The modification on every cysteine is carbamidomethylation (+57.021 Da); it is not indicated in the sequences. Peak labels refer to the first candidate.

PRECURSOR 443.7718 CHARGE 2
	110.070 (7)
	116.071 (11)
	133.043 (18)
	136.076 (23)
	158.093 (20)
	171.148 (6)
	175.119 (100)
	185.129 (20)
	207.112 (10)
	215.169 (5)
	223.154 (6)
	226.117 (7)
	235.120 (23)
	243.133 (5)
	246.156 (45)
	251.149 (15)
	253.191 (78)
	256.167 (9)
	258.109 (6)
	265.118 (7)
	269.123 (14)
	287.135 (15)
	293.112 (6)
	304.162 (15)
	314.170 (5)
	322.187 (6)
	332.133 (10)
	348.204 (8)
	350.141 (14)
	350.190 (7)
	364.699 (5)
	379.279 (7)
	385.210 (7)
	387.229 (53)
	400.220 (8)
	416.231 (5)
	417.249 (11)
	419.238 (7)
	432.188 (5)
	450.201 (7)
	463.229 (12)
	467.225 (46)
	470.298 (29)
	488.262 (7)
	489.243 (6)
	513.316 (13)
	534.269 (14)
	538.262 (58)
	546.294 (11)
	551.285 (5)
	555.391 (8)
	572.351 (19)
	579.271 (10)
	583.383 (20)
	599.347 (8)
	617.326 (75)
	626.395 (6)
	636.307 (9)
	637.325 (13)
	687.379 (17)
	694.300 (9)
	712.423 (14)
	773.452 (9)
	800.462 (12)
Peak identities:
175.119 → y1 +R
304.162 → y2 +E
417.249 → y3 +L
470.298 → b4
583.383 → b5 +L
712.423 → b6 +E
158.093 → y1-NH3
287.135 → y2-NH3
400.220 → y3-NH3
226.117 → b2-H2O
348.204 → b6-NH3 2+
555.391 → a5
Sequence: DKLLLER
Certainty: unlikely, 30%
Close rivals: ALATILER (unlikely, 20%); KDLLLER (unlikely, 10%); none of these (possible, 40%)
Precursor neutral mass: 885.529 Da
Likely also present: DPHLACVAYER [z=3] - b4 463.229, y3 467.225, b5 534.269, y4 538.262, b6 694.300

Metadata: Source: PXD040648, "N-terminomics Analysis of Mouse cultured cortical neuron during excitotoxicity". Organism(s): Mus musculus. Conditions of this sample: strain: C57BL/6; material: primary cortical neurons (embryonic, 7 days in vitro); medium: neurobasal medium with B27; extract: N-terminal peptide enrichment (TAILS); fraction: fraction 1. The proteins had been digested by trypsin. The instrument in this experiment was LTQ Orbitrap; ions were fragmented by HCD.